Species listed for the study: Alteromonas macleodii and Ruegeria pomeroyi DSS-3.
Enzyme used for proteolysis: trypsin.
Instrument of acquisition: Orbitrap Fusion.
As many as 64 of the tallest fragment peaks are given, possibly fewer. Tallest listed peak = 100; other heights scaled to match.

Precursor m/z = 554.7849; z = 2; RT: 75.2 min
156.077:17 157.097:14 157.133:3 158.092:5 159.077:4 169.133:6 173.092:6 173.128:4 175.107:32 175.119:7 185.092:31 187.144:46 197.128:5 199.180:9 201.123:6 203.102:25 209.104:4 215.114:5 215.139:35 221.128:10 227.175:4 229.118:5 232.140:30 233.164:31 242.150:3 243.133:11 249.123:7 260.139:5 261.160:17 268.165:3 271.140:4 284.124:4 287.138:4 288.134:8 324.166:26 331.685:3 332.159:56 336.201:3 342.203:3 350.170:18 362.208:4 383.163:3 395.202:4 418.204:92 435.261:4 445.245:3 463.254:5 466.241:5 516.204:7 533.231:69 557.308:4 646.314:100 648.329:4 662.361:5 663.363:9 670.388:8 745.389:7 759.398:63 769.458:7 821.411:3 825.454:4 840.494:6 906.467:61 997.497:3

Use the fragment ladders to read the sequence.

The 2+ precursor at m/z 554.7849 corresponds to a neutral mass of 1107.555 Da.

The y-ion series, read from the C-terminus, with a start of 19.018 (water plus a proton):
y1 175.119: +156.101 = R
y2 232.140: +57.021 = G
y 418.204: +186.064 = a gap, perhaps W, or A + D, or E + G
y 533.231: +115.027 = D
y 646.314: +113.083 = L/I
y 759.398: +113.084 = L/I
y 906.467: +147.069 = F
Step from the last y ion to MH+: 202.10 = a gap, perhaps A + M, or T + T

b series, N-terminal residue first, counted from a proton (1.007):
b2 203.102: +202.095 = a gap, perhaps A + M, or T + T
b3 350.170: +147.068 = F
b4 463.254: +113.084 = L/I

Combined: [202.095 Da]FLLD[186.064 Da]GR. These steps give only the mass of each gap. Read L as L or I.

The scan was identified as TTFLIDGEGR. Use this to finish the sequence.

202.095 Da is TT, whose residues add up to 202.095.
186.064 Da is GE, whose residues add up to 186.064.
Whole peptide: calculated 1107.556 Da, measured 1107.555.

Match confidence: 99%
Ions assigned: y1 +R = 175.119; y2 +G = 232.140; y4 +GE = 418.204; y5 +D = 533.231; y6 +I = 646.314; y7 +L = 759.398; y8 +F = 906.467; b2 +TT = 203.102; b3 +F = 350.170; b4 +L = 463.254; y1-NH3 = 158.092; y2-NH3 = 215.114; y5-NH3 = 516.204; b2-H2O = 185.092; b3-H2O = 332.159; b4-H2O = 445.245; a2 = 175.107; a4 = 435.261; int(LI-CO) = 199.180; int(ID-CO) = 201.123; int(TF-CO) = 221.128; int(LI) = 227.175; int(ID) = 229.118; int(FL-CO) = 233.164; int(TF) = 249.123; int(FL) = 261.160; int(LID) = 342.203; int(TFL) = 362.208